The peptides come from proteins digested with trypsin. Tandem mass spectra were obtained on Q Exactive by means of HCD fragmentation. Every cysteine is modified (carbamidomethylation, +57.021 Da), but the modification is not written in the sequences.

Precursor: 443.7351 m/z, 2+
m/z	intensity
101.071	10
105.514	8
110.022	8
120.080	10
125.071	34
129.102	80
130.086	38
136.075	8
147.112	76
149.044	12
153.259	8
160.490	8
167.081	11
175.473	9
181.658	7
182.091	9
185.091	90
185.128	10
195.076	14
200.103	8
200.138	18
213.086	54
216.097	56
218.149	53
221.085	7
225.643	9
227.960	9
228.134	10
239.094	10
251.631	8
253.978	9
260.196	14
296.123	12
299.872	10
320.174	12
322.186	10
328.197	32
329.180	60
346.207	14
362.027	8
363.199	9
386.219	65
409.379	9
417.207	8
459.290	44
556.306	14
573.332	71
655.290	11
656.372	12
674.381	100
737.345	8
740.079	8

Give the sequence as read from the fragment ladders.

Charge 2+ and m/z 443.7351 put the neutral mass of the precursor at 885.456 Da.

From a start of water plus a proton (19.018), the y ions read from the C-terminal end:
y1 147.112: +128.094 = K
y2 218.149: +71.037 = A
y3 346.207: +128.058 = Q
y4 459.290: +113.083 = L/I
y5 573.332: +114.042 = N
y6 674.381: +101.049 = T
Difference between MH+ and the last y ion: 212.08 = a gap (could be D + P, in either order)

These singly charged ions give only part of the sequence: [gap 212.08]TNLQAK. Any L could be I.

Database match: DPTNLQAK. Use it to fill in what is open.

212.08: DP, 212.080 by calculation
Whole peptide: calculated 885.456 Da, measured 885.456.

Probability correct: 99%
Peak assignments:
y1	147.112
y2	218.149
y3	346.207
y4	459.290
y5	573.332
y6	674.381
y7++	386.219
b2	213.086
y1-H2O	129.102
y1-NH3	130.086
y2-H2O	200.138
y3-H2O	328.197
y3-NH3	329.180
y5-NH3	556.306
y6-H2O	656.372
b2-H2O	195.076
b3-H2O	296.123
a2	185.091
int. QA	200.103
int. TN	216.097
int. NL	228.134
immonium Q	101.071